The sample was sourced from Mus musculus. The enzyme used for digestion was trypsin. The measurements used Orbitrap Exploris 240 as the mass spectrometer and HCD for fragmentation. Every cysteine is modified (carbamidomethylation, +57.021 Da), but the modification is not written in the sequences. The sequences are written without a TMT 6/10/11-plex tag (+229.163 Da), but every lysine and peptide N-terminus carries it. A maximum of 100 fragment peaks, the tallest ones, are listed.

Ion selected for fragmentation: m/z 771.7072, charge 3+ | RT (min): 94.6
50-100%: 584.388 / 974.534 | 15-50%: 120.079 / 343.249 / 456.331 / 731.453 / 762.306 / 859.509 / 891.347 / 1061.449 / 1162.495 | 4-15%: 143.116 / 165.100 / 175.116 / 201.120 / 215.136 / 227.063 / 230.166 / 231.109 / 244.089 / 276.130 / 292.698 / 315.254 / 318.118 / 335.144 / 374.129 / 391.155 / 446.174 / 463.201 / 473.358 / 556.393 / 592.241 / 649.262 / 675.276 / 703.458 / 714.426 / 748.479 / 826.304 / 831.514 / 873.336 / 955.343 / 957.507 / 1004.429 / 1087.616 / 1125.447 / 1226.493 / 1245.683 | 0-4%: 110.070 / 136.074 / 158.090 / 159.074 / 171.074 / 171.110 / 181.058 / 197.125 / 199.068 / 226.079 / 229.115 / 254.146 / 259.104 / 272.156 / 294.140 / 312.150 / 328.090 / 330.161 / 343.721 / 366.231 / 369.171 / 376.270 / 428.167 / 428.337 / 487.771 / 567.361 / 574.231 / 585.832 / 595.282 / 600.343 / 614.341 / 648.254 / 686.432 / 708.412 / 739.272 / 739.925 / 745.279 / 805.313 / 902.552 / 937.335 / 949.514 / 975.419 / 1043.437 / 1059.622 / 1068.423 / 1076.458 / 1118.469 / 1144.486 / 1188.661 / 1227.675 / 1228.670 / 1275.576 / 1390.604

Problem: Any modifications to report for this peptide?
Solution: Yes, the following: oxidation on M13.

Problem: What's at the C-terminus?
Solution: The residue is arginine (R).

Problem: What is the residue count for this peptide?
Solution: 17 residues long.

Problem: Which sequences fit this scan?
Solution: LLQFQDLTGIESM(+15.99)EQCR - 0.99

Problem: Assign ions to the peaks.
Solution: b3+ 584.388, b6+ 974.534, immonium F 120.079, b2+ 456.331, y7-CH4SO+ 891.347, b4+ 731.453, y6-CH4SO+ 762.306, y9-CH4SO+ 1061.449, y10-CH4SO+ 1162.495, b1+ 343.249, b5+ 859.509, y7+ 955.343, y3+ 463.201, int(QD) 244.089, y1+ 175.116, y6+ 826.304, tag ion 230.166, int(GI-CO) 143.116, y4+ 592.241, int(FQD) 391.155, y8-CH4SO+ 1004.429, a3+ 556.393, int(QF) 276.130, a4+ 703.458, y2+ 335.144, y5-CH4SO+ 675.276, y9+ 1125.447, b9+ 1245.683, a1+ 315.254, b7+ 1087.616, int(DL-CO) 201.120, b6-NH3+ 957.507, int(LT) 215.136, y2-NH3+ 318.118, b4-NH3+ 714.426, a5+ 831.514, y10+ 1226.493, y3-NH3+ 446.174, int(GI) 171.110, y5+ 739.272, a2+ 428.337, y12-CH4SO+ 1390.604, b8+ 1188.661, y11-CH4SO+ 1275.576, y4-H2O+ 574.231, y1-NH3+ 158.090, int(DLT-H2O) 312.150, b9-H2O+ M+1 1228.670, y8+ 1068.423, y7-H2O+ 937.335, int(TG) 159.074, int(DLT) 330.161, int(LTG) 272.156, int(LTG-H2O) 254.146, int(DL) 229.115, b9-H2O+ 1227.675, a7+ 1059.622, b3-NH3+ 567.361, int(LT-H2O) 197.125